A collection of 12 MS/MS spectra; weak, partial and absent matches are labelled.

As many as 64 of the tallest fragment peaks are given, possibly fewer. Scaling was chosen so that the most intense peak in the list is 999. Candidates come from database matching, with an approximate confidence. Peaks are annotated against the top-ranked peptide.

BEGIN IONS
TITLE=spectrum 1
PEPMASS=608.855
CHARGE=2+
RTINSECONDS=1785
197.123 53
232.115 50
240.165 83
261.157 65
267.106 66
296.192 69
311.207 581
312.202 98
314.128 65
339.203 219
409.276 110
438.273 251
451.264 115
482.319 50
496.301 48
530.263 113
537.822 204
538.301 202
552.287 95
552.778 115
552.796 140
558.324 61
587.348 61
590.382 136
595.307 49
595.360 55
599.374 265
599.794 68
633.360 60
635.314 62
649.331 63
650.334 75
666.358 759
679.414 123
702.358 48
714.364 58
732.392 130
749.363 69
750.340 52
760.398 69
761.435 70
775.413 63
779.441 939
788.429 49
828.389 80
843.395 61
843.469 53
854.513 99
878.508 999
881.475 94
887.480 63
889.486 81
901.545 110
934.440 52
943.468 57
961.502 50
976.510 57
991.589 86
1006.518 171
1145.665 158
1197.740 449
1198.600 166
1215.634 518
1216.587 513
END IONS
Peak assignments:
878.508	y7
779.441	y6
666.358	y5
311.207	a4
438.273	b5
339.203	b4
537.822	y9^2
538.301	y4
1145.665	y10
679.414	b7
451.264	y3
991.589	y8
761.435	y6-18
649.331	y5-17
496.301	y8^2
Assignment: AAT(-h2o)IVIQSYLR
Assignment confidence: highly likely
Other candidates: -
Backbone bonds with an ion: 8 of 10
Order not shown by the fragments: Y9-R11

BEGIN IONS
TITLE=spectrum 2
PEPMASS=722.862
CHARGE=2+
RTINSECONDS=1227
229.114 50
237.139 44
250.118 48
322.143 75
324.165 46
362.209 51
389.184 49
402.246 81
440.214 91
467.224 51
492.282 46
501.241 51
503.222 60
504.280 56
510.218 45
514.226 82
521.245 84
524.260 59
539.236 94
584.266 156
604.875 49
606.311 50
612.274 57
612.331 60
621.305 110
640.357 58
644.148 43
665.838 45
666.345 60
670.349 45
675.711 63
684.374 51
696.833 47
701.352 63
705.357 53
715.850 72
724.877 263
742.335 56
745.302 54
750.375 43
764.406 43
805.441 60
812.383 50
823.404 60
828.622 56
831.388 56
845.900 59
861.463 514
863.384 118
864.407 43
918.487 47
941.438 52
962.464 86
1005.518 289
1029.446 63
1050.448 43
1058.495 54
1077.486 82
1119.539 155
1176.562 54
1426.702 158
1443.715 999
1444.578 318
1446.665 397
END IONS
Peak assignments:
861.463	y7
1005.518	y9
584.266	b6
440.214	b4
402.246	y3
666.345	y12^2 13C
665.838	y12^2
764.406	y6
Assignment: (cam)-GPLDGSPYAQVQR
Assignment confidence: less likely
Other candidates: -

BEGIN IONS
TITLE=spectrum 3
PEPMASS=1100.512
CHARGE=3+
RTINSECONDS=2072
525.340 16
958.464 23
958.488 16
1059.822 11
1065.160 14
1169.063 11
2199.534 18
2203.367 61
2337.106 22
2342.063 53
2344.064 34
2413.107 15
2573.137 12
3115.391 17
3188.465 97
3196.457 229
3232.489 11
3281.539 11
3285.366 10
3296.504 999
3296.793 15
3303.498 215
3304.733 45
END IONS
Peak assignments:
2342.063	y20
958.464	b10
3115.391	y28
525.340	b6
2413.107	y21
2573.137	y22
Assignment: ALGALVDSC(cam)APGLC(cam)PDWDSWDASK(cam)PVNNAR
Assignment confidence: less likely
Other candidates: ALGALVDSC(cam)APGLC(cam)PDWDSWD(cam)ASKPVNNAR [less likely]; ALGALVDSC(cam)APGLC(cam)PDWD(cam)SWDASKPVNNAR [less likely]; ALGALVDSC(cam)APGLC(cam)PD(cam)WDSWDASKPVNNAR [less likely]
The fragments leave the site open.

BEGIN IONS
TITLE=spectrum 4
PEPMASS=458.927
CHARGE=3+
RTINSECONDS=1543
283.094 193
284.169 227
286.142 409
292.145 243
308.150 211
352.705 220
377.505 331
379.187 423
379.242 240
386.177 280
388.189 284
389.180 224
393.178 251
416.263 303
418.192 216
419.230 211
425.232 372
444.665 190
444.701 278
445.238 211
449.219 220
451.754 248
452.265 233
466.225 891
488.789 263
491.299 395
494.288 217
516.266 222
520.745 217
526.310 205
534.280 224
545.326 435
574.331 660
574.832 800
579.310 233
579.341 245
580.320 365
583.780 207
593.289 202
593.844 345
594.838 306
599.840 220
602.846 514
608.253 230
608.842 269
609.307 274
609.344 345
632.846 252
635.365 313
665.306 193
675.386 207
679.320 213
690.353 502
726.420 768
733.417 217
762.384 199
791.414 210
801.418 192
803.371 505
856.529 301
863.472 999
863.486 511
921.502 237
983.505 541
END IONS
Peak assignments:
863.472	y7
726.420	y6
602.846	y10^2
545.326	y9^2
286.142	b2
593.844	y10-18^2
488.789	y8^2
284.169	y2
494.288	b4-18
Assignment: (cam)-LDLIHESILHK
Assignment confidence: about even
Other candidates: -

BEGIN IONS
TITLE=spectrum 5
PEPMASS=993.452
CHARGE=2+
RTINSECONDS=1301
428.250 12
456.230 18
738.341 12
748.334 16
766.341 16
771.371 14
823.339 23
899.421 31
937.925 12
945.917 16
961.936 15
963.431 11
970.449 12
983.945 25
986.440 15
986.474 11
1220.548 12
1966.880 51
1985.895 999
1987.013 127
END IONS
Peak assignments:
1985.895	prec
899.421	y10
823.339	y16^2
748.334	b7-18
766.341	b7
428.250	y4
970.449	y11
1220.548	y13
Assignment: LGGLDYM(ox)YSAQGN(deam)GGGPPSK
Assignment confidence: more likely than not
Other candidates: -

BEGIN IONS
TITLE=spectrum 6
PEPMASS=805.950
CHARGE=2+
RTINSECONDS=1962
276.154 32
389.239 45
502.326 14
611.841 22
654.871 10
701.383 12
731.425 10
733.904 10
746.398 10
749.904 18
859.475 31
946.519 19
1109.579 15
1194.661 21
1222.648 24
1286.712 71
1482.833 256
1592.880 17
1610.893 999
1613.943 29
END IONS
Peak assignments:
1610.893	prec
1482.833	y13
1286.712	y11
389.239	y3
276.154	y2
859.475	b9
1222.648	b12
611.841	b12^2
1194.661	a12
946.519	b10
1109.579	b11
502.326	y4
746.398	b8
Assignment: GAPVGGH(cam)ILSYLLEK
Assignment confidence: more likely than not
Other candidates: -

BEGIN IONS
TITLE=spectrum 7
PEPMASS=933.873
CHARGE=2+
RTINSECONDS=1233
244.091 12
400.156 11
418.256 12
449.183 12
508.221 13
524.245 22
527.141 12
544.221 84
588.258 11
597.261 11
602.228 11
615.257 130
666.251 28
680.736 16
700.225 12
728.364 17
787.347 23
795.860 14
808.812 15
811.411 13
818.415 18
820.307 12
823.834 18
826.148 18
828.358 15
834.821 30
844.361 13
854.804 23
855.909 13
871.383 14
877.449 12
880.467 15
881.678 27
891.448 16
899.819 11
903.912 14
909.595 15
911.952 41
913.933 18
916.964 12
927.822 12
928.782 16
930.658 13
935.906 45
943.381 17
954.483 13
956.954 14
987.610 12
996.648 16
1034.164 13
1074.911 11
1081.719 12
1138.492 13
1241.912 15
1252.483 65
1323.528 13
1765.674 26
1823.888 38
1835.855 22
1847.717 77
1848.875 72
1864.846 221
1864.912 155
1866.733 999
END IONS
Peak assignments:
1866.733	prec
615.257	b6
544.221	b5
1252.483	y13
834.821	y17^2
1765.674	y18
943.381	b9
508.221	y5
1323.528	y14
Assignment: TPNAC(cam)APC(cam)AGAGAC(cam)SGGC(cam)K
Assignment confidence: highly likely
Other candidates: -
Backbone bonds with an ion: 6 of 18
Order not shown by the fragments: N3-C5, P7-A9, G10-C14, S15-K19

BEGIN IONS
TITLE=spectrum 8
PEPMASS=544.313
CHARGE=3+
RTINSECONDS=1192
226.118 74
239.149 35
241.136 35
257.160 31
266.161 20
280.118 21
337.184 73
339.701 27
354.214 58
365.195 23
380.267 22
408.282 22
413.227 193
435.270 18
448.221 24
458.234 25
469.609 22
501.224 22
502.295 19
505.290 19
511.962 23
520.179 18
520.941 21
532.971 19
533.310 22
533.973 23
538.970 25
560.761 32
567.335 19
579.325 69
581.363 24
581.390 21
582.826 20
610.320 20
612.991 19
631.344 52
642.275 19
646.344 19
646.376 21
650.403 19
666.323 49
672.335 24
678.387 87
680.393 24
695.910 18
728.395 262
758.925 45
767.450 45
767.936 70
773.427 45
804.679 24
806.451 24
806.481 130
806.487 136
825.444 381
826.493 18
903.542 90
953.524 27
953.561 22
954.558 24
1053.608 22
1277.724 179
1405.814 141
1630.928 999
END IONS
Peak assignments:
1630.928	prec
825.444	y7
728.395	y6
413.227	y7^2
1277.724	y11
1405.814	y12
806.487	b7
903.542	b8
678.387	b6
226.118	b2
337.184	b3-17
579.325	b5
354.214	b3
631.344	y5
767.450	y13^2
758.925	y13-17^2
257.160	y2-17
339.701	b6^2
511.962	y13^3
502.295	y4
650.403	a6
Assignment: PQKPQVKPPEDIVR
Assignment confidence: almost certain
Other candidates: -
Backbone bonds with an ion: 9 of 13
Order not shown by the fragments: P4-Q5, D11-R14

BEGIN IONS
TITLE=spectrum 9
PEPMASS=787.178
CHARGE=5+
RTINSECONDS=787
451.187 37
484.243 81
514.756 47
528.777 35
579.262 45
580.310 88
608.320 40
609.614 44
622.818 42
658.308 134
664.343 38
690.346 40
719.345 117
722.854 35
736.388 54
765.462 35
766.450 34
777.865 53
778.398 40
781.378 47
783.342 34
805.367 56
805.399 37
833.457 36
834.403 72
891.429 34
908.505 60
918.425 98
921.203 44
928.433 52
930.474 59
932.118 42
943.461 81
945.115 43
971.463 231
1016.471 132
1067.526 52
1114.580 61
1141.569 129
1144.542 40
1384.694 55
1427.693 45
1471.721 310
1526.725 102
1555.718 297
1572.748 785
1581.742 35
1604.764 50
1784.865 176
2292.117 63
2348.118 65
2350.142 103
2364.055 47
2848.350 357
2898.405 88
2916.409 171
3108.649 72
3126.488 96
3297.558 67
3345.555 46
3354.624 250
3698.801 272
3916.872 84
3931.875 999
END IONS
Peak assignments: none
Assignment: unidentified

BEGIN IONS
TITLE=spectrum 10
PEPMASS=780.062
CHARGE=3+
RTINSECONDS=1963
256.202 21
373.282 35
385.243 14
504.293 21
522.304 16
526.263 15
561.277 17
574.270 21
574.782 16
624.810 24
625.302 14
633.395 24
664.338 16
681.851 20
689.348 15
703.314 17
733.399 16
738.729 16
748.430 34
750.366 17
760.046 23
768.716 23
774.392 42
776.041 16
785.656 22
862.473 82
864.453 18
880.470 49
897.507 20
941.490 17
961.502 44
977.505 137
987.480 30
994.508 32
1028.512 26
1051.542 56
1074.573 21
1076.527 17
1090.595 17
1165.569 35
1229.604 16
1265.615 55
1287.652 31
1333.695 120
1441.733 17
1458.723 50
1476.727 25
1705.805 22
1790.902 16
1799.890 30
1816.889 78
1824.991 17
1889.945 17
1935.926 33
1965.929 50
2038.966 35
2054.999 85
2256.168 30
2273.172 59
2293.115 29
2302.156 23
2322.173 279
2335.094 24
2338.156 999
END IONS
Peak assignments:
977.505	b9
2054.999	y18
1051.542	y9
1458.723	y13
774.392	prec-17^3
1165.569	y10
994.508	y8
1287.652	b12
256.202	a3
574.270	y10-18^2
1441.733	y13-17
574.782	y10-17^2
526.263	y9^2
Assignment: AVLC(cam)NQPPPVPNGK(cam)VEGSDFR
Assignment confidence: less likely
Other candidates: AVLC(cam)NQPPPVPNGKVE(cam)GSDFR [less likely]; AVLC(cam)NQPPPVPNGKVEGSD(cam)FR [less likely]
The fragments leave the site open.

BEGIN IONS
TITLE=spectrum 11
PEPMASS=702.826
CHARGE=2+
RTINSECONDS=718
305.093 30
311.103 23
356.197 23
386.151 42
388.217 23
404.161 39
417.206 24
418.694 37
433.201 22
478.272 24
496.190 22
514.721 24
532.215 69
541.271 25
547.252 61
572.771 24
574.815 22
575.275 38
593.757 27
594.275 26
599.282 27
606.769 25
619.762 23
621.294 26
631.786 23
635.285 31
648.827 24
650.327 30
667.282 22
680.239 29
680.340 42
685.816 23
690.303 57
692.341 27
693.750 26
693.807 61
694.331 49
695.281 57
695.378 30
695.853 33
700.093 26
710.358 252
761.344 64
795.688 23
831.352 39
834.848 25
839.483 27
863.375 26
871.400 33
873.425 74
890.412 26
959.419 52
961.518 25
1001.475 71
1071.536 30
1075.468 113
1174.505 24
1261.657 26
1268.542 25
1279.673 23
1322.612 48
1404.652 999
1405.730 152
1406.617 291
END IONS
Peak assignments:
710.358	y6
1075.468	b9-18
873.425	y7
1001.475	y8
532.215	b4
693.807	prec-18^2
695.281	b5
386.151	b3-18
404.161	b3
305.093	b2
692.341	y6-18
863.375	b7
606.769	b10-18^2
Assignment: (cam)-C(cam)SVQYPATEHR
Assignment confidence: more likely than not
Other candidates: -

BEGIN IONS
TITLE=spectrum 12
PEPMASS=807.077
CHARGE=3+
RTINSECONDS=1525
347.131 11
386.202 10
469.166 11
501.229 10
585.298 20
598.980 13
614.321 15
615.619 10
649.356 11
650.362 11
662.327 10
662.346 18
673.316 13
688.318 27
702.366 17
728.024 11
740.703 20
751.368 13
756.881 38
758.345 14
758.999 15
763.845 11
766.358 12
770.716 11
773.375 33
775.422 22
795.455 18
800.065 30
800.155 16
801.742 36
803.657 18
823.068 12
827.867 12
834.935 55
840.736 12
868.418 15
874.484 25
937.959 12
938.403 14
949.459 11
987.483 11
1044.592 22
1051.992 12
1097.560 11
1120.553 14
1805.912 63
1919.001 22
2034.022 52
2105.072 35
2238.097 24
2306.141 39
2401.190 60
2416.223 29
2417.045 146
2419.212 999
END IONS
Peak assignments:
2419.212	prec
1805.912	y17
834.935	y16^2
2034.022	y19
2306.141	y22
756.881	y14^2
2105.072	y20
773.375	b15^2
688.318	b13^2
874.484	y8
1919.001	y18
1044.592	y10
775.422	y7
614.321	b6
751.368	b7
1051.992	b20^2
469.166	int HSEN(deam)
987.483	b19^2
386.202	b4
501.229	b5
662.327	y6
Assignment: LSNADIHGVHSEN(deam)GLVLSEELGK
Assignment confidence: highly likely
Other candidates: -
Backbone bonds with an ion: 13 of 22
Order not shown by the fragments: S2-N3, G8-V9, H10-N13, G14-L15, S18-E19, L21-K23

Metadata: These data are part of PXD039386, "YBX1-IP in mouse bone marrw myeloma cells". The sample originates from Mus musculus. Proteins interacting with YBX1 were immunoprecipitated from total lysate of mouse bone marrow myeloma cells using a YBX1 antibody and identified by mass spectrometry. Recorded for this sample: material: bone marrow myeloma cells; treatment: immunoprecipitation with anti-YBX1 antibody; extract: YBX1 immunoprecipitate, in-gel trypsin digest. The peptides come from proteins digested with trypsin. The measurements used Q Exactive HF as the mass spectrometer and CID for fragmentation.